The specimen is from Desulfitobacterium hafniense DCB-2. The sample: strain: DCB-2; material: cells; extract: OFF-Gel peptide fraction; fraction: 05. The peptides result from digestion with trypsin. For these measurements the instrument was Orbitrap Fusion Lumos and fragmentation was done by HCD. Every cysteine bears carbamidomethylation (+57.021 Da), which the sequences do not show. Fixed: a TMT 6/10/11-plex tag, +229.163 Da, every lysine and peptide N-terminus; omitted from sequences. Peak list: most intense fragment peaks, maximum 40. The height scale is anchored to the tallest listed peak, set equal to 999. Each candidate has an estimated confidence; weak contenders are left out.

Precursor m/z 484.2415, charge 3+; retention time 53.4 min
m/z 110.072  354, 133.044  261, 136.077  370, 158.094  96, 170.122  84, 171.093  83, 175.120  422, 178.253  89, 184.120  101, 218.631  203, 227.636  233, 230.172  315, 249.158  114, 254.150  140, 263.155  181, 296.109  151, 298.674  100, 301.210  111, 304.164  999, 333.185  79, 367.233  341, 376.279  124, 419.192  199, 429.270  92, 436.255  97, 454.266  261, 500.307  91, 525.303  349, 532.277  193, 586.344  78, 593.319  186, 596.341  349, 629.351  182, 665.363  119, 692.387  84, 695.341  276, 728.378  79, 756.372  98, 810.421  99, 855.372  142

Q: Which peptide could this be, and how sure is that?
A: HSAACYIDER, 0.99

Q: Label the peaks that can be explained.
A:
  175.120 y1
  304.164 y2
  419.192 y3
  532.277 y4
  695.341 y5
  855.372 y6
  367.233 b1
  184.120 b1 2+
  454.266 b2
  227.636 b2 2+
  525.303 b3
  263.155 b3 2+
  596.341 b4
  298.674 b4 2+
  756.372 b5
  158.094 y1-NH3
  436.255 b2-H2O
  218.631 b2-H2O 2+
  254.150 b3-H2O 2+
  728.378 a5
  110.072 immonium H
  133.044 immonium C(cam)
  136.077 immonium Y
  230.172 intact tag

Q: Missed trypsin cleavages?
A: Zero missed sites.

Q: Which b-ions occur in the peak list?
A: b1, b2, b3, b4 and b5.

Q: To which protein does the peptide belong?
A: Urocanate reductase (Dhaf_3782, B8FRN8), residues 153 to 162.

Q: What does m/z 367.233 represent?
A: Identity of m/z 367.233: b1 - the first residue (H), charge 1+.